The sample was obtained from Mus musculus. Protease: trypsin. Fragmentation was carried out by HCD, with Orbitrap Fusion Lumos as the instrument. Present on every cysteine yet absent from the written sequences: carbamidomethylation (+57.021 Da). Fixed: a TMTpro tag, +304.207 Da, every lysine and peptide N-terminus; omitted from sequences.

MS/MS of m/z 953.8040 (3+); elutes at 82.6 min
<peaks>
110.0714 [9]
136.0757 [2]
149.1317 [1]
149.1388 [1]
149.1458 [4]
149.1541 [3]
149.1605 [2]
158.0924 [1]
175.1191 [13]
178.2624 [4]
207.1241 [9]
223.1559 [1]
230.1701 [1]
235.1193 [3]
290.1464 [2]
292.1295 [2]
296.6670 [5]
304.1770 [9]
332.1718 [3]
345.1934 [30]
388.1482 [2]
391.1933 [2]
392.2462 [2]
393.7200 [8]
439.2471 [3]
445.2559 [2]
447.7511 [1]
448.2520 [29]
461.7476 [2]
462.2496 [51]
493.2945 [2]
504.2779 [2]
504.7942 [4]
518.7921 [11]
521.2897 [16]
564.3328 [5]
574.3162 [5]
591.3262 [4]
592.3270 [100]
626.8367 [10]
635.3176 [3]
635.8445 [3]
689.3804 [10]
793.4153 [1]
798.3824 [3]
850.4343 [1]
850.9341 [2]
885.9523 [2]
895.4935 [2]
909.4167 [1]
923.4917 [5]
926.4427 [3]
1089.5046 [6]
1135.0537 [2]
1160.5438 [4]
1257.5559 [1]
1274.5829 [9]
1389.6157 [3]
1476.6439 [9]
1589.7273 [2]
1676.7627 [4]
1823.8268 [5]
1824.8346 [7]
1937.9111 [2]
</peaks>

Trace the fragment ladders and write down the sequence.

With a charge of 3+, the precursor at m/z 953.8040 amounts to 2858.390 Da as a neutral molecule.

Stepping through the y ions from the C-terminus, beginning from water plus a proton (19.018):
y1 175.1191: +156.1013 = R
y2 290.1464: +115.0273 = D
y3 391.1933: +101.0469 = T
y4 504.2779: +113.0846 = L/I
y5 635.3176: +131.0397 = M
y6 798.3824: +163.0648 = Y
y7 926.4427: +128.0603 = Q
y8 1089.5046: +163.0619 = Y
y9 1160.5438: +71.0392 = A
y10 1274.5829: +114.0391 = N
y11 1389.6157: +115.0328 = D
y12 1476.6439: +87.0282 = S
y13 1589.7273: +113.0834 = L/I
y14 1676.7627: +87.0354 = S
y15 1823.8268: +147.0641 = F
The whole peptide (MH+) lies 1035.57 above the last y ion, matching a gap (residues unknown)

b ladder from the N-terminus, baseline proton = 1.007:
b1 392.2462: +391.2389 = S with the terminal +304.21
b2 521.2897: +129.0435 = E
b3 592.3270: +71.0373 = A
b4 689.3804: +97.0534 = P
b6 923.4917: +234.1113 = a gap (could be A + Y, or F + S, or H + P, in either order)

Given the precursor mass, the b ion at 923.4917 and the y ion at 1823.8268 break bonds that are 113.09 apart: L/I

These steps get as far as SEAP<234.1113>LFSLSDNAYQYMLTDR, leaving the gaps open. L = Leu or Ile.

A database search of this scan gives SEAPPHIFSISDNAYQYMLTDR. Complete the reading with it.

Gap 234.1113 -> PH (234.112)
Total: 2858.387 Da calculated, 2858.390 Da from the precursor.

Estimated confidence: high
Identified fragments: 175.1191 (y1), 290.1464 (y2), 391.1933 (y3), 504.2779 (y4), 635.3176 (y5), 798.3824 (y6), 926.4427 (y7), 1089.5046 (y8), 1160.5438 (y9), 1274.5829 (y10), 1389.6157 (y11), 1476.6439 (y12), 1589.7273 (y13), 1676.7627 (y14), 1823.8268 (y15), 392.2462 (b1), 521.2897 (b2), 592.3270 (b3), 689.3804 (b4), 923.4917 (b6), 462.2496 (b6^2), 518.7921 (b7^2), 635.8445 (b9^2), 793.4153 (b12^2), 850.4343 (b13^2), 885.9523 (b14^2), 158.0924 (y1-NH3), 909.4167 (y7-NH3), 1257.5559 (y10-NH3), 574.3162 (b3-H2O), 626.8367 (b9-H2O^2), 493.2945 (a2), 564.3328 (a3), 895.4935 (a6), 207.1241 (internal PH-CO), 235.1193 (internal PH), 292.1295 (internal YQ), 332.1718 (internal PPH), 388.1482 (internal SDNA), 445.2559 (internal PPHI), 110.0714 (imm H), 136.0757 (imm Y), 850.9341 (b13^2 13C), 1824.8346 (y15 13C)